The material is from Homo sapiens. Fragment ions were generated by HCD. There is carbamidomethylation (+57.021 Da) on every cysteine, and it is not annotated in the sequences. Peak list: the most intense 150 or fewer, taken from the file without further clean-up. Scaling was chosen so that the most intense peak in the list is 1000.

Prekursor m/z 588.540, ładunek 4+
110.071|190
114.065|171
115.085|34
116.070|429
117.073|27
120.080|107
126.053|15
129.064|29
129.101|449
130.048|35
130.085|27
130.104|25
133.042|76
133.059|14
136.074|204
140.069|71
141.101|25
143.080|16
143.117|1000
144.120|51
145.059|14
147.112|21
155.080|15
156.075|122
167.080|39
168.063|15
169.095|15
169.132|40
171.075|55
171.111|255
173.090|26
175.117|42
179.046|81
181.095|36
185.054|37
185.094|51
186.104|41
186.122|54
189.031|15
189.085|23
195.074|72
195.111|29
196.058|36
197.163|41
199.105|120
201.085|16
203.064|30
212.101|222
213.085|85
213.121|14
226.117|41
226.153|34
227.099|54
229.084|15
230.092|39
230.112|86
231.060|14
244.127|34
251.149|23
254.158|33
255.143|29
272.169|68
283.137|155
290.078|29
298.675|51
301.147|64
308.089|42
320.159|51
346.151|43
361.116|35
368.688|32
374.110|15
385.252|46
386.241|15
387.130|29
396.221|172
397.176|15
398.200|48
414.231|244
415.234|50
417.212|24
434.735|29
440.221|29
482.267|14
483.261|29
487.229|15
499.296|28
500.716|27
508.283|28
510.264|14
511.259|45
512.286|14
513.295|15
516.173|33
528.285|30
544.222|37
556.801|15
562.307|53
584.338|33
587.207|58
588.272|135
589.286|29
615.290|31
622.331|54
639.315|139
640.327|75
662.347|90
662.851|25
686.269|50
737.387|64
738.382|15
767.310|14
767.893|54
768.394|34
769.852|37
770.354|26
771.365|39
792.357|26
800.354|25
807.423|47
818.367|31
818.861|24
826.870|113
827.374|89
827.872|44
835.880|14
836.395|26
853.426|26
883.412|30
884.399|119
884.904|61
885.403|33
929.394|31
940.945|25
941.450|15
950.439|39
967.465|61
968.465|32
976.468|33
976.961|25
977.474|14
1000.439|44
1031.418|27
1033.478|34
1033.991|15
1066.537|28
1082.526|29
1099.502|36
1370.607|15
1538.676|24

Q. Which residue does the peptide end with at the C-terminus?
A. Proline (P)

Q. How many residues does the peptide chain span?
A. Length: 22 residues.

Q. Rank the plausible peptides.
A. AVGDKLPECEAVCGKPKNPANP
Conf.: high
Competing matches: none

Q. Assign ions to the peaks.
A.
ion	m/z
y1	116.070
y1 isotope	117.073
imm. C(cam)	133.042
a2	143.117
a2 isotope	144.120
b2	171.111
y2-H2O	212.101
y2-NH3	213.085
y2	230.112
y3-H2O	283.137
y3	301.147
int(CGK)	346.151
int(CEA)	361.116
int(PEC)	387.130
int(NPAN)	397.176
y4	398.200
int(GDKL)	414.231
int(GDKL) isotope	415.234
int(PKNPA)	508.283
int(PECE)	516.173
b6	584.338
int(PECEA)	587.207
y6	640.327
y7	737.387
y14(2+)	771.365
y15-H2O(2+)	826.870
y15-H2O(2+) isotope	827.374
y15-H2O(2+) 2nd isotope	827.872
y15(2+)	835.880
y16(2+)	884.399
y16(2+) isotope	884.904
y16(2+) 2nd isotope	885.403
y17(2+)	940.945
y17(2+) isotope	941.450
y10	1082.526
b10	1099.502

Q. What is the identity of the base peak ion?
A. Peak m/z 143.117 -> a2: the first 2 residues (AV), charge 1+, minus CO.

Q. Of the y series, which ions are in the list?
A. y1, y2, y3, y4, y6, y7, y10, y14, y15, y16 and y17.

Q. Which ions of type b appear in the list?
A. b2, b6 and b10.